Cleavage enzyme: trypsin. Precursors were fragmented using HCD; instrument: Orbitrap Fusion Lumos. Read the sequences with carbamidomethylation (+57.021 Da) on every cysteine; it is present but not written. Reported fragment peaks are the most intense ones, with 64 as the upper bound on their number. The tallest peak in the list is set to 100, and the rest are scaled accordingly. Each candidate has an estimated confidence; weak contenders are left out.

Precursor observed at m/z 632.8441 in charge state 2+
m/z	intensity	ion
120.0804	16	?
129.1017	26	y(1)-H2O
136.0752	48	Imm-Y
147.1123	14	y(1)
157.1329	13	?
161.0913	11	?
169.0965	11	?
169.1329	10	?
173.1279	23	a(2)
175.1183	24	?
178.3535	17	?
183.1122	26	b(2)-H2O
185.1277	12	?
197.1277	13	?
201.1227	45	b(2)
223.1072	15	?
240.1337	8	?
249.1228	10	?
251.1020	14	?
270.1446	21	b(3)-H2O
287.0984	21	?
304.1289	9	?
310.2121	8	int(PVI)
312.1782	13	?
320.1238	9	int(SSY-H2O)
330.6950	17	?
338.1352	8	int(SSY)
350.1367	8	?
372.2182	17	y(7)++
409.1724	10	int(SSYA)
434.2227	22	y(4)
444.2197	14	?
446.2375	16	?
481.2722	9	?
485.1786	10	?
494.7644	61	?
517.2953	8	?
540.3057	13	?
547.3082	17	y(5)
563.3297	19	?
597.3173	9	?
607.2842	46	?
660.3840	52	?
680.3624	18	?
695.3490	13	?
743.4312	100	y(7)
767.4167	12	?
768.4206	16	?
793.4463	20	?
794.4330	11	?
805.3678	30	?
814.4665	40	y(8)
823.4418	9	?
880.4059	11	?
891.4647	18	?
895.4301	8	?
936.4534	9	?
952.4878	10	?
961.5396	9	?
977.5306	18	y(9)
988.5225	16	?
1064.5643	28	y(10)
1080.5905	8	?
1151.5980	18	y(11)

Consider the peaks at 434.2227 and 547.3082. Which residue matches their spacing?
The interval measures 113.0855 and matches leucine or isoleucine (L/I), residue mass 113.0841.

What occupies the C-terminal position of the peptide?
K (lysine).

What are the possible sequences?
LSSYAPVISAEK
Conf.: firm, 99%

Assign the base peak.
The peak at m/z 743.4312 belongs to y(7), i.e. the last 7 residues (PVISAEK), charge 1+.

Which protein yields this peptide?
Tubulin alpha-2 chain (TUBA2, B9DGT7), residues 269 to 280; number of other genes with the same peptide: 4.